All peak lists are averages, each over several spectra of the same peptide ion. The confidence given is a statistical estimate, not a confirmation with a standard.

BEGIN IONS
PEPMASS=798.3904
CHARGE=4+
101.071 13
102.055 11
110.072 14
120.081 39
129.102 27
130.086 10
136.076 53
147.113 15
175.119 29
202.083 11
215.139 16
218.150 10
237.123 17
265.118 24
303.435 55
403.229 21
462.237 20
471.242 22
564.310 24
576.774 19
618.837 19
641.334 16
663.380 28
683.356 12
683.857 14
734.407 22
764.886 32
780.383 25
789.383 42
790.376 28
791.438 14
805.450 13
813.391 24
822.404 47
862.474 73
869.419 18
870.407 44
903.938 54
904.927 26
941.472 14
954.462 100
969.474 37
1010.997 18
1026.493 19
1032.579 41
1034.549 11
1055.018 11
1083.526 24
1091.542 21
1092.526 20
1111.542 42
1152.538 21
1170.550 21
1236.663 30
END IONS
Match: GALRQN[+0.9840]GDGVGGSITYDYEGFGIGAAVSSSKR - 99%
Modifications: deamidation on N6
Monoisotopic mass: 3189.5327 Da
Matched intensity: 73%
Fragment matches: {"a2": 101.071, "imm. E": 102.055, "imm. F": 120.081, "imm. Y": 136.076, "y1": 175.119, "internal GGS": 202.083, "internal IT": 215.139, "internal TY-CO": 237.123, "internal TY": 265.118, "y8++": 403.229, "y5": 564.310, "b13-H2O++": 576.774, "y13++": 618.837, "b6": 641.334, "y6": 663.380, "y14++": 683.356, "y14++ M+1": 683.857, "y7": 734.407, "y15++": 764.886, "y8": 805.450, "b8": 813.391, "y16++": 822.404, "y9": 862.474, "b9": 870.407, "y17++": 903.938, "a10": 941.472, "y18++": 954.462, "b10": 969.474, "y19++": 1010.997, "b11": 1026.493, "y11": 1032.579, "b12": 1083.526, "y22++": 1111.542, "b13-H2O": 1152.538, "b13": 1170.550, "y13": 1236.663}

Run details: Organism: Escherichia coli. Peptides were fragmented with HCD.